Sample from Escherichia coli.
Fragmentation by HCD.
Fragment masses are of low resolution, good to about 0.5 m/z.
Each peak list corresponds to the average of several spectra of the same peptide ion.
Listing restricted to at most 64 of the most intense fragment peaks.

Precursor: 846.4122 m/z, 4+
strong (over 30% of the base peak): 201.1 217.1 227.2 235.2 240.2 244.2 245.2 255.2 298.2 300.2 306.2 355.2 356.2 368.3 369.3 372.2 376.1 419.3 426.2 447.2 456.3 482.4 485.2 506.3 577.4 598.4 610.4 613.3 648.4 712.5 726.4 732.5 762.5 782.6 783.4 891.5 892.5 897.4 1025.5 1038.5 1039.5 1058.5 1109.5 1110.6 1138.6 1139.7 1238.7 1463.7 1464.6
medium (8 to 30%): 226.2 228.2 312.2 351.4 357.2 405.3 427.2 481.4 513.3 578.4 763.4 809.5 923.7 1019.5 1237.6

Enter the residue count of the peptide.
31 amino acid residues.

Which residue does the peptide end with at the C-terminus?
R, that is, arginine.

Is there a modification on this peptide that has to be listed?
Yes, it carries carbamidomethylation on C5.

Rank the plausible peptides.
* GAPNC[Carbamidomethyl]LLLADLPFMAYATPEQAFENAATVMR: 99%

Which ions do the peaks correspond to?
226.2 [b3], 306.2 [y2], 312.2 [a4], 405.3 [y3], 506.3 [y4], 513.3 [b10++], 577.4 [y5], 578.4 [y5 iso1], 613.3 [b6], 648.4 [y6], 726.4 [b7], 732.5 [y13++], 762.5 [y7], 763.4 [y7 iso1], 809.5 [y15-H2O++], 891.5 [y8], 892.5 [y8 iso1], 1025.5 [b10], 1038.5 [y9], 1039.5 [y9 iso1], 1109.5 [y10], 1110.6 [y10 iso1], 1138.6 [b11], 1237.6 [y11], 1463.7 [y13], 1464.6 [y13 iso1]

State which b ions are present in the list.
b3, b6, b7, b10 and b11.

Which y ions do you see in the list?
y2, y3, y4, y5, y6, y7, y8, y9, y10, y11 and y13.

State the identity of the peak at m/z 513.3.
Assignment for m/z 513.3: b10++, i.e. the first 10 residues (GAPNCLLLAD), charge 2+.

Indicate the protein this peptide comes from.
3-methyl-2-oxobutanoate hydroxymethyltransferase (panB, P31057), residues 75 to 105.